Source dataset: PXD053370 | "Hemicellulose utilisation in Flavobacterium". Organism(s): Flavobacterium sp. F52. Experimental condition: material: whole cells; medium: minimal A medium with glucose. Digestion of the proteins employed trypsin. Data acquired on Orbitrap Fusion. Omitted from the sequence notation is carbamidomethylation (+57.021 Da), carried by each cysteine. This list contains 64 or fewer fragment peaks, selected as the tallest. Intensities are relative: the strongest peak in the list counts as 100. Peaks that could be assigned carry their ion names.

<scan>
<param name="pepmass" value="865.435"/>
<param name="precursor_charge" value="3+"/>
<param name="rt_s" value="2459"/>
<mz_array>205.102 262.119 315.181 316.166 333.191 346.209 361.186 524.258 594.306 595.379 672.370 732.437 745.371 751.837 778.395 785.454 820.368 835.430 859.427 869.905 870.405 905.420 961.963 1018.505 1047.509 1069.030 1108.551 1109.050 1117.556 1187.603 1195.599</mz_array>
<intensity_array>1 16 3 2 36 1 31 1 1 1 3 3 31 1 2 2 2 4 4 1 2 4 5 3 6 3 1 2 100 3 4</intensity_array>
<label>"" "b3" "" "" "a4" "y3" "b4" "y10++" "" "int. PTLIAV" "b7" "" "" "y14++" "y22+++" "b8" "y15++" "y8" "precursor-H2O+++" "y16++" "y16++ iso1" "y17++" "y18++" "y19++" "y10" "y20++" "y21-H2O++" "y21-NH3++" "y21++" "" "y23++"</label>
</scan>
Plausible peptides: {"GFGVPTLIAVHPENDPN[Deamidated]GFGLDQAK": 0.95}
Molecular formula: C117H176N30O37 | Protein match: Ketol-acid reductoisomerase (NADP(+)) (ilvC, A0A444VYI4) | Residues: 168-192 | Observed mass: 2593.283 Da | Order not shown by the fragments: G1-F2, P12-D15, P16-N17, G18-D22, Q23-K25